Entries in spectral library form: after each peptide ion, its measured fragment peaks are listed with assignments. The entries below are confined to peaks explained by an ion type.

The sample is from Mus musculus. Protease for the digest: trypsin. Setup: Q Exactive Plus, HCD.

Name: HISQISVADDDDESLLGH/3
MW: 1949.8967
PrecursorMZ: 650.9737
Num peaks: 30
156.076 51 y1
195.087 14 y2-H2O
213.099 57 y2
223.155 32 a2
251.150 50 b2
290.162 12 b5(2+)
302.097 11 internal-ADD
324.677 56 b6-H2O(2+)
326.182 43 y3
333.681 32 b6(2+)
338.181 6 b3
346.085 6 internal-DDD
374.209 12 b7-H2O(2+)
439.268 6 y4
448.230 13 b4-H2O
461.116 6 internal-DDDD
466.239 83 b4
526.296 29 y5
551.329 16 a5
579.323 48 b5
648.345 100 b6-H2O
655.340 15 y6
666.359 44 b6
747.419 23 b7-H2O
765.424 17 b7
770.366 24 y7
885.386 18 y8
1000.418 17 y9
1115.438 24 y10
1186.479 21 y11
Estimated probability: 0.99

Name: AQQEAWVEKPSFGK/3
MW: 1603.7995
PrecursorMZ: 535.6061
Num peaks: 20
120.081 79 immonium F
129.102 100 y1-H2O
130.086 40 y1-NH3
147.113 57 y1
159.092 49 immonium W
183.076 44 b2-NH3
186.124 15 y2-H2O
200.103 39 b2
204.134 18 y2
311.134 16 b3-NH3
440.177 15 b4-NH3
517.271 21 y5-H2O
539.292 17 y9(2+)
663.387 25 y6
694.358 50 y12-H2O(2+)
694.848 33 y12-NH3(2+)
792.427 47 y7
891.494 46 y8
1077.569 18 y9
1148.610 15 y10
Estimated probability: 0.99

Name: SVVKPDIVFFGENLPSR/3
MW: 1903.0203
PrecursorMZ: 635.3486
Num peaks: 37
159.076 10 internal-GE-CO
159.112 17 a2
175.119 28 y1
183.149 7 internal-LP-CO
185.092 6 internal-PS
187.071 5 internal-GE
187.107 14 b2
201.123 15 internal-DI-CO
205.096 3 internal-FG
211.145 5 internal-LP
213.086 12 internal-PD
216.097 3 internal-EN-CO
226.083 3 internal-EN-H2O
228.134 5 y4-NH3(2+)
228.171 8 internal-VK
229.118 11 internal-DI
244.091 19 internal-EN
286.176 5 b3
301.115 7 internal-GEN
326.169 17 internal-PDI
342.176 11 y3-NH3
357.178 3 internal-ENL
359.203 49 y3
425.242 12 internal-PDIV
454.265 7 internal-KPDI
472.290 13 y4
586.330 31 y5
626.348 8 b6
715.371 22 y6
739.435 38 b7
755.372 9 y7-NH3
772.394 100 y7
838.505 42 b8
902.441 3 y8-NH3
919.462 53 y8
985.573 17 b9
1066.532 30 y9
Estimated probability: 0.99

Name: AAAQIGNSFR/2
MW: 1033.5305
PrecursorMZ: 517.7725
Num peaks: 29
84.045 14 immonium Q-NH3
86.097 72 immonium L/I
87.056 3 immonium N
101.071 20 immonium Q
112.087 3 immonium R-NH3
115.087 31 a2
120.081 14 immonium F
143.081 51 b2
158.092 5 y1-NH3
175.119 25 y1
200.103 42 internal-AQ
214.118 17 b3
214.153 5 internal-QI-CO
242.150 8 internal-QI
271.141 8 internal-AAQ
313.188 3 internal-AQI
322.188 4 y2
342.177 13 b4
402.212 15 y7-H2O(2+)
409.220 8 y3
523.263 8 y4
563.255 9 y5-NH3
580.283 100 y5
693.367 76 y6
804.400 15 y7-NH3
805.396 16 y7-NH3 isotope
821.425 19 y7
875.444 4 y8-NH3
892.464 18 y8
Estimated probability: 0.99